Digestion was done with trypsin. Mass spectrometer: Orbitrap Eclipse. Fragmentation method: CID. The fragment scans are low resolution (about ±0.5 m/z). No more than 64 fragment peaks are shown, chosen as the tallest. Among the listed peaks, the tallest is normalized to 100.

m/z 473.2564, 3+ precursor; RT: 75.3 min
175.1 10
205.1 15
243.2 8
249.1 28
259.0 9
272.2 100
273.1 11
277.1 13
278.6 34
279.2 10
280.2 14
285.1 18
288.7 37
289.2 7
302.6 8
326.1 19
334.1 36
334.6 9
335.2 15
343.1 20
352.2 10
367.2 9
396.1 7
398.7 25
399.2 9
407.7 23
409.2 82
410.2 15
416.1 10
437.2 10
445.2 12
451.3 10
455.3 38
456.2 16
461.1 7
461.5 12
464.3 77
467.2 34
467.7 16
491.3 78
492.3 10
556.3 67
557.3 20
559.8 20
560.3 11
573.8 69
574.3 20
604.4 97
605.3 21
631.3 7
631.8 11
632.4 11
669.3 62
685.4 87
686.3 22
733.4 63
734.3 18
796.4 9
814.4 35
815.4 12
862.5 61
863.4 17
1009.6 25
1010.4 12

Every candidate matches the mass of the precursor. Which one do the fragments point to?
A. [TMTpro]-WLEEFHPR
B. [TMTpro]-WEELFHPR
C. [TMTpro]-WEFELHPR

A, sequence [TMTpro]-WLEEFHPR. Number of matched b and y ions: 17 for A, 13 for B and 9 for C.

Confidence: 99%
What each peak is: 175.1 is y1; 272.2 is y2; 409.2 is y3; 205.1 is y3++; 556.3 is y4; 278.6 is y4++; 685.4 is y5; 343.1 is y5++; 814.4 is y6; 407.7 is y6++; 464.3 is y7++; 491.3 is b1; 604.4 is b2; 733.4 is b3; 862.5 is b4; 1009.6 is b5; 573.8 is b6++; 796.4 is y6-H2O; 467.2 is prec-H2O+++; 410.2 is y3 iso1; 492.3 is b1 iso1; 557.3 is y4 iso1; 605.3 is b2 iso1; 686.3 is y5 iso1; 734.3 is b3 iso1; 815.4 is y6 iso1; 863.4 is b4 iso1; 1010.4 is b5 iso1